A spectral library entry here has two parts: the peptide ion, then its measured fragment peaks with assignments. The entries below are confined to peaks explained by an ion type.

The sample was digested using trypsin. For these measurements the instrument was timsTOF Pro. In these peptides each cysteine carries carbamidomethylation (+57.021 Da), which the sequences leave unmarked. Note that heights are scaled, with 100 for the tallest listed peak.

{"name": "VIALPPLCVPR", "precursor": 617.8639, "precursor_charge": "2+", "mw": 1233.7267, "m_z": [397.28, 419.73, 476.27, 531.26, 609.35, 741.40, 821.42, 838.45, 951.55, 1022.57], "I": [6, 18, 4, 4, 8, 22, 11, 100, 8, 16], "ann": ["b4", "y7++", "y8++", "y4", "precursor-NH3++", "y6", "y7-NH3", "y7", "y8", "y9"]}
Estimated confidence: 0.99